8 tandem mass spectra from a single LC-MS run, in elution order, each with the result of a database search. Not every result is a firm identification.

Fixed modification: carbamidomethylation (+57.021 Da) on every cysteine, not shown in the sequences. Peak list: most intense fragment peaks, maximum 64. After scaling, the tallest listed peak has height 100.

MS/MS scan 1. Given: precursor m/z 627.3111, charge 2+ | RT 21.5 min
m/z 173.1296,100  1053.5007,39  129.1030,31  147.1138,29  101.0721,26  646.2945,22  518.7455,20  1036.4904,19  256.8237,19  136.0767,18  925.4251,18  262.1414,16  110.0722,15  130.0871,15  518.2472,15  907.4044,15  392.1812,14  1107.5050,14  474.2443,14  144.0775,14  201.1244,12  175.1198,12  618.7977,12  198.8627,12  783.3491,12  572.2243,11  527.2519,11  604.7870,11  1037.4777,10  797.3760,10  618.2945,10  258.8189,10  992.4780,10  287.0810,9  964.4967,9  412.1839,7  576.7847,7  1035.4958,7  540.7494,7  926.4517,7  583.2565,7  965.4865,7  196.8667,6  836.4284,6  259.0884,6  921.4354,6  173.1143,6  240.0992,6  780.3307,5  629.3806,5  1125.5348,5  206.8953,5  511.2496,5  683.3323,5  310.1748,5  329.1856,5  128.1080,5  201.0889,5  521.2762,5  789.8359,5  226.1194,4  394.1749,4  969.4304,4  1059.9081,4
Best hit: unknown

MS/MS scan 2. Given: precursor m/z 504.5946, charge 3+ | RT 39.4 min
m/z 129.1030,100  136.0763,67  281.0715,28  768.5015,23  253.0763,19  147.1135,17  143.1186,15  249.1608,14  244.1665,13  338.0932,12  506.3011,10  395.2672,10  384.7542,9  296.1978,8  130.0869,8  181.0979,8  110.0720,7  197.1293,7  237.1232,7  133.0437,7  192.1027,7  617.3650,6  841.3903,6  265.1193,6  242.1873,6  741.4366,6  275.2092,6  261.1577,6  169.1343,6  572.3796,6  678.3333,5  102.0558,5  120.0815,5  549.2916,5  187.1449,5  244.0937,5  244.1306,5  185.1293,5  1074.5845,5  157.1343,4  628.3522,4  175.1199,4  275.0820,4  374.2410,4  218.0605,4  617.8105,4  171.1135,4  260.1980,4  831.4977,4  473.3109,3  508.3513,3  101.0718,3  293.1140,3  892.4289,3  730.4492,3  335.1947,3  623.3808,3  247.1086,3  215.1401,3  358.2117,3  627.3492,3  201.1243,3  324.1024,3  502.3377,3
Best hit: IYCGGETIDQVKK isolated at M+1 99%
Bonds covered: 8 of 12
Ions assigned: 101.0718 is imm(Q), 102.0558 is imm(E), 129.1030 is y1-H2O, 130.0869 is y1-NH3, 133.0437 is imm(C(cam)), 136.0763 is imm(Y), 147.1135 is y1, 244.0937 is internal GGE, 249.1608 is a2, 275.0820 is internal CGG, 275.2092 is y2, 502.3377 is y4, 617.3650 is y5, 617.8105 is y11++, 730.4492 is y6, 831.4977 is y7, 1074.5845 is y10

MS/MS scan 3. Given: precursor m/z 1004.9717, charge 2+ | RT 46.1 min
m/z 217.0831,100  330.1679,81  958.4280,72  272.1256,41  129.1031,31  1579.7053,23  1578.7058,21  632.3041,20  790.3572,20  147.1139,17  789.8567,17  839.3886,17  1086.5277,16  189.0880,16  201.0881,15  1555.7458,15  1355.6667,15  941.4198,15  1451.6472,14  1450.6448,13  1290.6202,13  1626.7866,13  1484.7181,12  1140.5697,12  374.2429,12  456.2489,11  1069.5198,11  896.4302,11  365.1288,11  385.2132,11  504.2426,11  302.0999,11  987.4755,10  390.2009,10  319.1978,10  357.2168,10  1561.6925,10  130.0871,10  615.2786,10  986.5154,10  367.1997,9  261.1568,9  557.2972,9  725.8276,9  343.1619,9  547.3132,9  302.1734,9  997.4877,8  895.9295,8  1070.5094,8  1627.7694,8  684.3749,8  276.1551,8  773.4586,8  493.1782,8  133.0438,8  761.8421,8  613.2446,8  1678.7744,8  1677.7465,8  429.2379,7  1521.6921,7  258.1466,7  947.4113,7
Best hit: SEIVGACGFKPNDQNNEK isolated at M+2 99%
Bonds covered: 13 of 17
Ions assigned: 129.1031 is y1-H2O, 130.0871 is y1-NH3, 133.0438 is imm(C(cam)), 147.1139 is y1, 189.0880 is a2, 217.0831 is b2, 258.1466 is y2-H2O, 276.1551 is y2, 302.1734 is a3, 330.1679 is b3, 365.1288 is internal CGF, 390.2009 is y3, 429.2379 is b4, 504.2426 is y4, 557.2972 is b6, 615.2786 is y5-NH3, 632.3041 is y5, 725.8276 is y12++, 789.8567 is y14++, 790.3572 is y14++ isotope, 839.3886 is y15++, 895.9295 is y16++, 896.4302 is y16++ isotope, 958.4280 is y8, 1086.5277 is y9, 1290.6202 is y11, 1450.6448 is y12, 1451.6472 is y12 isotope, 1521.6921 is y13, 1561.6925 is y14-NH3, 1578.7058 is y14, 1579.7053 is y14 isotope

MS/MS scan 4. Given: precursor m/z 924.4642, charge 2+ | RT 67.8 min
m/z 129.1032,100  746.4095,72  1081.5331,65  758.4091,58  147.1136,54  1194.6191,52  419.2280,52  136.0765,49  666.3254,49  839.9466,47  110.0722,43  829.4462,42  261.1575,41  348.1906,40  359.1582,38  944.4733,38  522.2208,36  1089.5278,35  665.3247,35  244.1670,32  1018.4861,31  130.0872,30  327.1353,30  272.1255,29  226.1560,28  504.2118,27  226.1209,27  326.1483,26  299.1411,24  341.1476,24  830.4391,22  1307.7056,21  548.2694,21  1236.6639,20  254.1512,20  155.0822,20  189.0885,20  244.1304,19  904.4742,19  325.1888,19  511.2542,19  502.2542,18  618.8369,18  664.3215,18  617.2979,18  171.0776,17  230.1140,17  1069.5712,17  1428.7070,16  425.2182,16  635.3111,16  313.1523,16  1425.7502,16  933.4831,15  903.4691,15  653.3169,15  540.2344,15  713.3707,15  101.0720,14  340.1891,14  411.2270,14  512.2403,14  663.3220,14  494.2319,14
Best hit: STTSYILHDAPLEASNK isolated at M+1 99%
Bonds covered: 12 of 16
Ions assigned: 110.0722 is imm(H), 129.1032 is y1-H2O, 130.0872 is y1-NH3, 136.0765 is imm(Y), 147.1136 is y1, 171.0776 is b2-H2O, 189.0885 is b2, 244.1304 is y2-NH3, 261.1575 is y2, 272.1255 is b3-H2O, 340.1891 is internal PLE, 348.1906 is y3, 359.1582 is b4-H2O, 411.2270 is internal APLE, 419.2280 is y4, 512.2403 is a5, 522.2208 is b5-H2O, 540.2344 is b5, 548.2694 is y5, 635.3111 is b6-H2O, 653.3169 is b6, 758.4091 is y7, 829.4462 is y8, 903.4691 is b8, 904.4742 is b8 isotope, 944.4733 is y9, 1018.4861 is b9, 1081.5331 is y10, 1089.5278 is b10, 1194.6191 is y11, 1307.7056 is y12, 1428.7070 is b13

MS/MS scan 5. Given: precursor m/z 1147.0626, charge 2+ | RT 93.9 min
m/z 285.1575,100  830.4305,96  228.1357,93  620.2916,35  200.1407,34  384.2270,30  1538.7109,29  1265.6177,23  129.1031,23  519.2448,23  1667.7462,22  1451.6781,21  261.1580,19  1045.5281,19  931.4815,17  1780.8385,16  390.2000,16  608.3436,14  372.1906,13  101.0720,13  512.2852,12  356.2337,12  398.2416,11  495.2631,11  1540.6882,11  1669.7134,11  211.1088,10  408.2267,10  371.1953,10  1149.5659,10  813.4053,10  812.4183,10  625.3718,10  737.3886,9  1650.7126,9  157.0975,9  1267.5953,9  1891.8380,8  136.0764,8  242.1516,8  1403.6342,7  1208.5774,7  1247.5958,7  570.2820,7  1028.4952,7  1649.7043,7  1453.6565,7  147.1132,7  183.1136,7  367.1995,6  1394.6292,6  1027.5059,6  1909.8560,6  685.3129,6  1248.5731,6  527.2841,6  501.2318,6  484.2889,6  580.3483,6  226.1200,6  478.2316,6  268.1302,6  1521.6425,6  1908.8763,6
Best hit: NLGVQLESGEGYNTPLTEENK isolated at M+1 99%
Bonds covered: 17 of 20
Ions assigned: 101.0720 is imm(Q), 129.1031 is y1-H2O, 136.0764 is imm(Y), 147.1132 is y1, 157.0975 is internal GV, 200.1407 is a2, 211.1088 is b2-NH3, 228.1357 is b2, 242.1516 is internal QL, 261.1580 is y2, 268.1302 is b3-NH3, 285.1575 is b3, 356.2337 is a4, 367.1995 is b4-NH3, 371.1953 is internal QLE, 372.1906 is y3-H2O, 384.2270 is b4, 390.2000 is y3, 398.2416 is internal LGVQ, 484.2889 is a5, 495.2631 is b5-NH3, 501.2318 is y4-H2O, 512.2852 is b5, 519.2448 is y4, 570.2820 is internal PLTEE, 608.3436 is b6-NH3, 620.2916 is y5, 625.3718 is b6, 737.3886 is b7-NH3, 812.4183 is y7-H2O, 813.4053 is y7-NH3, 830.4305 is y7, 931.4815 is y8, 1027.5059 is b10, 1028.4952 is y9-NH3, 1045.5281 is y9, 1208.5774 is y10, 1247.5958 is b12, 1248.5731 is y11-NH3, 1265.6177 is y11, 1451.6781 is y13, 1538.7109 is y14, 1650.7126 is y15-NH3, 1667.7462 is y15, 1780.8385 is y16, 1908.8763 is y17

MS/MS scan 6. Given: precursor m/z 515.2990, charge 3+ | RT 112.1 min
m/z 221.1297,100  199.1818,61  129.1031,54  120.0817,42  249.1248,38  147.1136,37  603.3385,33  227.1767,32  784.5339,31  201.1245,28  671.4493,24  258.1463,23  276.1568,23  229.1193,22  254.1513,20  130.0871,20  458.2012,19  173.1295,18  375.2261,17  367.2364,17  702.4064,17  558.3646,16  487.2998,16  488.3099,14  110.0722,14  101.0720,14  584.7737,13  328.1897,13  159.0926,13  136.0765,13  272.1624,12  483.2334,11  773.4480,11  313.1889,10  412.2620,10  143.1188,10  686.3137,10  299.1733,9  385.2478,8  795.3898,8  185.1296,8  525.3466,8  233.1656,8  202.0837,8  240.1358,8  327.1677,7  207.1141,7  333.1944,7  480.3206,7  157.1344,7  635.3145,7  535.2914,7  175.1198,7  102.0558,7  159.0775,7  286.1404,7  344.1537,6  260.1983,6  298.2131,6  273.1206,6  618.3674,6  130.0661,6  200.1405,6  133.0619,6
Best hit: LIASIASNAVDIVEK isolated at M+1 99%
Bonds covered: 10 of 14
Ions assigned: 102.0558 is imm(E), 129.1031 is y1-H2O, 130.0871 is y1-NH3, 147.1136 is y1, 199.1818 is a2, 227.1767 is b2, 254.1513 is internal IAS-H2O, 258.1463 is y2-H2O, 272.1624 is internal IAS, 273.1206 is internal ASN, 276.1568 is y2, 286.1404 is internal AVD, 298.2131 is b3, 328.1897 is internal VDI, 367.2364 is b4-H2O, 375.2261 is y3, 385.2478 is b4, 480.3206 is b5-H2O, 488.3099 is y4, 603.3385 is y5, 702.4064 is y6, 773.4480 is y7

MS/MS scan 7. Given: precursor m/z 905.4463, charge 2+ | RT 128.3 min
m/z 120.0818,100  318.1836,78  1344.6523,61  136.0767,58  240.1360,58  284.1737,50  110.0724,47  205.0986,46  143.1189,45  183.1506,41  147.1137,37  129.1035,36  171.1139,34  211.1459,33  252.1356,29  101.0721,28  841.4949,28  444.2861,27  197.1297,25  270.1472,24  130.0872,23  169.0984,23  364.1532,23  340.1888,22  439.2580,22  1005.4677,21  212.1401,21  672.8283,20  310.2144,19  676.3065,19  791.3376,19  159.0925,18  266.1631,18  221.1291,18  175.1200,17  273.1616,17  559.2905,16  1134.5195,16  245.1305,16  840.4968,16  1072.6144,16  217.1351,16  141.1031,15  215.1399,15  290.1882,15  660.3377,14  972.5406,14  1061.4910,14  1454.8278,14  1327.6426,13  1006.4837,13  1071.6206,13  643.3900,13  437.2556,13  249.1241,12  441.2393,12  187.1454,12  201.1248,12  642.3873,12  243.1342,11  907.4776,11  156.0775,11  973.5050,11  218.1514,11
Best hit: FGIFPLETIDNYDHK isolated at M+1 90%
Bonds covered: 9 of 14
Ions assigned: 110.0724 is imm(H), 120.0818 is imm(F), 129.1035 is y1-H2O, 130.0872 is y1-NH3, 136.0767 is imm(Y), 147.1137 is y1, 205.0986 is b2, 266.1631 is y2-H2O, 284.1737 is y2, 290.1882 is a3, 318.1836 is b3, 340.1888 is internal PLE, 441.2393 is internal PLET, 672.8283 is y11++, 676.3065 is y5, 791.3376 is y6, 1005.4677 is y8, 1134.5195 is y9, 1344.6523 is y11

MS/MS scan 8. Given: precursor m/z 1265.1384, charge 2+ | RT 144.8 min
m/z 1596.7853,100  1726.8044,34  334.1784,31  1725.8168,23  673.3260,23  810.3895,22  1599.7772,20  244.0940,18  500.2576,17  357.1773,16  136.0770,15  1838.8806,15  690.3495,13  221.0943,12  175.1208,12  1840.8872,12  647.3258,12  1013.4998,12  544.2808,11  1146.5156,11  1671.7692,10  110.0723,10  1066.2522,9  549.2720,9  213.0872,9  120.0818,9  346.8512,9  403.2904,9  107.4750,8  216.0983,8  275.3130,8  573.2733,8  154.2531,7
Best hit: YGLINEIEPGATEAFIYFHSTR isolated at M+1 90%
Bonds covered: 9 of 21
Ions assigned: 110.0723 is imm(H), 120.0818 is imm(F), 136.0770 is imm(Y), 175.1208 is y1, 216.0983 is internal NE-CO, 221.0943 is b2, 244.0940 is internal NE, 334.1784 is b3, 357.1773 is internal INE, 500.2576 is y4, 544.2808 is b5-NH3, 647.3258 is y5, 673.3260 is b6-NH3, 690.3495 is b6, 810.3895 is y6, 1596.7853 is y14, 1725.8168 is y15, 1838.8806 is y16

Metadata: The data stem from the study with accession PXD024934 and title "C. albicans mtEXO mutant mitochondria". Material from Candida albicans was analysed. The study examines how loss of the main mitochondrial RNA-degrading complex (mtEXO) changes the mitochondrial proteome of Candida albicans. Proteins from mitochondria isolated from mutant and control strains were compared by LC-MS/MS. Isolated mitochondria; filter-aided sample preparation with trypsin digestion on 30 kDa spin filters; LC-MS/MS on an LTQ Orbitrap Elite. Proteins were cut into peptides with trypsin. These are HCD spectra acquired on LTQ Orbitrap Elite.